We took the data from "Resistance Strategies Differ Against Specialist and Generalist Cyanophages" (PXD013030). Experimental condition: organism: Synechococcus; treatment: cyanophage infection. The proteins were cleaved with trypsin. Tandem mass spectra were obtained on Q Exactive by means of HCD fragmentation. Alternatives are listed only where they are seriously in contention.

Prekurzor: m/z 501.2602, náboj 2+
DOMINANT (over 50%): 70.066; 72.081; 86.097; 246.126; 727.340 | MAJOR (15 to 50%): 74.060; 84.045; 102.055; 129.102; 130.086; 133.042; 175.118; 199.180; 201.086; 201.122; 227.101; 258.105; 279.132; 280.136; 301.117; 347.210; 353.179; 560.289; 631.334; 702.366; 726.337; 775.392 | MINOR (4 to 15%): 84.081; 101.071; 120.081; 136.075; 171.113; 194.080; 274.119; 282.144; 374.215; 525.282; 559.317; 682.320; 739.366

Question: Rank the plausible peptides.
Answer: EAVAAWAQR (confidence 0.99)

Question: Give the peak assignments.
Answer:
y1+: 175.118
y3+: 374.215
y4+: 560.289
y5+: 631.334
y6+: 702.366
b2+: 201.086
b3-H2O+: 282.144
b4-H2O+: 353.179
a1+: 102.055
imm. V: 72.081
imm. E-H2O: 84.045
imm. Q: 101.071

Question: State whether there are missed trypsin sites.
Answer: The peptide contains none.

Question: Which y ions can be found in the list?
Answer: y1, y3, y4, y5 and y6.